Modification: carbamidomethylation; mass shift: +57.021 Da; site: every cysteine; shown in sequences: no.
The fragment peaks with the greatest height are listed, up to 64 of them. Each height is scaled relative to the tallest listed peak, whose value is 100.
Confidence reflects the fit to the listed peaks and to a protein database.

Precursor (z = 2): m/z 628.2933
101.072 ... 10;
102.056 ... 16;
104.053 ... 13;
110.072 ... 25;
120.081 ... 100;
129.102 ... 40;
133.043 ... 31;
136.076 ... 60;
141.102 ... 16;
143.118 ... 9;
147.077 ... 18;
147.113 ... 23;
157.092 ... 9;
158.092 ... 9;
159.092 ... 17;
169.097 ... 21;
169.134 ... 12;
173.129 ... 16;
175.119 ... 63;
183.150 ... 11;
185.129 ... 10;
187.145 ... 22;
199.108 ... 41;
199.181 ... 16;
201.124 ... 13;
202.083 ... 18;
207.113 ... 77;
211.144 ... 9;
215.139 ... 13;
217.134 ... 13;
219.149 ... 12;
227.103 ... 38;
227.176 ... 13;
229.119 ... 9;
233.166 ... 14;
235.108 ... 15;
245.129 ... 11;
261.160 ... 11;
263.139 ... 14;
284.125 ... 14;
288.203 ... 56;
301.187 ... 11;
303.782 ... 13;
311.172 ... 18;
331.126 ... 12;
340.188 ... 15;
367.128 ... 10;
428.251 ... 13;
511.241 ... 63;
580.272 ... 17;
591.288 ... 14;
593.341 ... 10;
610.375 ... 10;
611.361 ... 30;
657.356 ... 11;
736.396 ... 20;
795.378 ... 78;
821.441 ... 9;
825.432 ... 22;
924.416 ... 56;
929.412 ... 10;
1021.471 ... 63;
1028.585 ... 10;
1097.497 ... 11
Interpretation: SFPEGFTWER 99%
Mods: none; Calculated monoisotopic mass: 1254.5669 Da; Explained intensity: 39%; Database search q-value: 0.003; Specificity: one end was not made by the enzyme; Order taken from the database: S1-F2, G5-F6, T7-E9
Peak annotations:
101.072 ... 10 ?;
102.056 ... 16 immonium E;
104.053 ... 13 ?;
110.072 ... 25 ?;
120.081 ... 100 immonium F;
129.102 ... 40 ?;
133.043 ... 31 ?;
136.076 ... 60 ?;
141.102 ... 16 ?;
143.118 ... 9 ?;
147.077 ... 18 ?;
147.113 ... 23 ?;
157.092 ... 9 ?;
158.092 ... 9 y1-17;
159.092 ... 17 immonium W;
169.097 ... 21 ?;
169.134 ... 12 ?;
173.129 ... 16 ?;
175.119 ... 63 y1;
183.150 ... 11 ?;
185.129 ... 10 ?;
187.145 ... 22 ?;
199.108 ... 41 ?;
199.181 ... 16 ?;
201.124 ... 13 ?;
202.083 ... 18 ?;
207.113 ... 77 a2;
211.144 ... 9 ?;
215.139 ... 13 ?;
217.134 ... 13 ?;
219.149 ... 12 ?;
227.103 ... 38 ?;
227.176 ... 13 ?;
229.119 ... 9 ?;
233.166 ... 14 ?;
235.108 ... 15 b2;
245.129 ... 11 ?;
261.160 ... 11 ?;
263.139 ... 14 ?;
284.125 ... 14 internal-PEG;
288.203 ... 56 ?;
301.187 ... 11 ?;
303.782 ... 13 ?;
311.172 ... 18 ?;
331.126 ... 12 ?;
340.188 ... 15 ?;
367.128 ... 10 ?;
428.251 ... 13 ?;
511.241 ... 63 y8(2+);
580.272 ... 17 ?;
591.288 ... 14 y4;
593.341 ... 10 ?;
610.375 ... 10 ?;
611.361 ... 30 ?;
657.356 ... 11 ?;
736.396 ... 20 ?;
795.378 ... 78 y6;
821.441 ... 9 ?;
825.432 ... 22 ?;
924.416 ... 56 y7;
929.412 ... 10 ?;
1021.471 ... 63 y8;
1028.585 ... 10 ?;
1097.497 ... 11 ?

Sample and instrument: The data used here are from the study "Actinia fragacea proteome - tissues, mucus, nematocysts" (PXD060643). Sample organism: Actinia fragacea. The sample: extract: SDT buffer protein extract, trypsin digest. Digestion protease: trypsin. How were the spectra acquired? On Q Exactive HF, using HCD.